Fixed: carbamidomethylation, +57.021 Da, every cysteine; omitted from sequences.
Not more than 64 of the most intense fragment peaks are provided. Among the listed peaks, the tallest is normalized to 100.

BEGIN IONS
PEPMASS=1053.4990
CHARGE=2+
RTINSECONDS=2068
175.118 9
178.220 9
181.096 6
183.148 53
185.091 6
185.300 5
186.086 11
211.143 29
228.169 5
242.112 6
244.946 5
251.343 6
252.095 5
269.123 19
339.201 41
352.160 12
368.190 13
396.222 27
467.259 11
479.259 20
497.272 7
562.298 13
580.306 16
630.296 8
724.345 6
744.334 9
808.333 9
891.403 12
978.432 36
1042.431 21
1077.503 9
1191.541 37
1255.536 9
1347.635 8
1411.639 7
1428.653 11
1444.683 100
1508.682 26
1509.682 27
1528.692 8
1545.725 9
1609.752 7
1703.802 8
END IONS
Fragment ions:
mz,ion
175.12,y1 +R
808.33,y7
1042.43,y9 +SF
1255.54,y11 +NV
1411.64,y13 +GV
1508.68,y14 +P
211.14,b2 +[+26.0157]-AL
339.20,b3 +Q
396.22,b4 +G
497.27,b5 +T
630.30,y6-CH4SO
744.33,y7-CH4SO
891.40,y8-CH4SO
978.43,y9-CH4SO
1077.50,y10-CH4SO
1191.54,y11-CH4SO
1347.64,y13-CH4SO
1444.68,y14-CH4SO
1545.73,y15-CH4SO
1703.80,y17-CH4SO
479.26,b5-H2O
580.31,b6-H2O
183.15,a2
186.09,internal QG
368.19,internal PGVN
467.26,internal PGVNV
1509.68,y14 13C
Best candidate: [+26.0157]-ALQGTTPGVNVSFNSGNM[+15.9949]NR [90%]
Mods: an acetaldehyde adduct on the N-terminus and oxidation on M18 | Calculated mass: 2104.9960 Da | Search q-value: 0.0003 | From protein: SusC-like TonB-dependent receptor (Fjoh_4814, A5FAF5) | Position in protein: 140-159 | Organism: Flavobacterium johnsoniae | Observed mass: 2104.983 Da

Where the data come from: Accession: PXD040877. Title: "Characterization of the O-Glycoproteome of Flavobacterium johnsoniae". Organism(s): Flavobacterium johnsoniae UW101. Sample details: strain: UW101; material: soluble fraction; extract: SDS-PAGE gel bands, trypsin digest. Cleaved with trypsin. Instrument: Orbitrap Fusion Lumos.